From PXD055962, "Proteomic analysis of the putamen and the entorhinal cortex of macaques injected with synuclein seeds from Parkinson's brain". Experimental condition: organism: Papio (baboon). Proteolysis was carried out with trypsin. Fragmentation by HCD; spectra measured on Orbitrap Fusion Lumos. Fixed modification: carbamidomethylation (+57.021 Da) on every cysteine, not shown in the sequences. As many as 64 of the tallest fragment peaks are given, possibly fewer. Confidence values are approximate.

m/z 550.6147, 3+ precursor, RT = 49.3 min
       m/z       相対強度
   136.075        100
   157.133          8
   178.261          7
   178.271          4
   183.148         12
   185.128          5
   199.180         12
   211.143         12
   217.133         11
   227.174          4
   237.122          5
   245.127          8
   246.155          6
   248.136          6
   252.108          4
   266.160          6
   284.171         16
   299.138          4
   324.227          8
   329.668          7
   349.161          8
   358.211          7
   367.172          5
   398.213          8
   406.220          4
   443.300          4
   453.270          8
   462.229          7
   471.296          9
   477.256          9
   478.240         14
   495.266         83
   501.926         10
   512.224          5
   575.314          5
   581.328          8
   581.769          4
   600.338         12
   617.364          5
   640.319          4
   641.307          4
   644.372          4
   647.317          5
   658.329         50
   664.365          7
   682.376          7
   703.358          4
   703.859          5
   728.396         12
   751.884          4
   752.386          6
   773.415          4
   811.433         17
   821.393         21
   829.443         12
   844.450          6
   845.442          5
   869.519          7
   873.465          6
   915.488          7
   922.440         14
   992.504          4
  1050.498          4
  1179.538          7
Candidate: FPLIEQTYYPNHK
Confidence: 99%
Share of listed intensity explained: 80%
Bonds covered: 11 of 12
Protein: Synapsin-2 (SYN2, A0A8I5NE99)
Location: 366-378
Residues whose order the peaks leave open: H12-K13
Annotated peaks: 136.08 imm. Y, 495.27 y4, 658.33 y5, 821.39 y6, 811.43 b7-H2O, 284.17 y2, 922.44 y7, 478.24 y4-NH3, 199.18 int LI-CO, 211.14 int PL, 183.15 int PL-CO, 829.44 b7, 600.34 b5, 728.40 b6, 217.13 a2, 477.26 y4-H2O, 471.30 b4, 349.16 int PNH, 581.33 int PLIEQ, 453.27 int PLIE, 245.13 b2, 398.21 y3, 324.23 int PLI, 329.67 y5(2+), 358.21 b3, 682.38 int PLIEQT, 1179.54 y9, 248.14 y4(2+), 752.39 y12(2+) iso1, 266.16 y2-H2O, 703.86 y11(2+) iso1, 512.22 int YPNH, 443.30 a4, 751.88 y12(2+), 227.17 int LI, 641.31 y5-NH3, 1050.50 y8, 992.50 b8, 252.11 int NH, 703.36 y11(2+)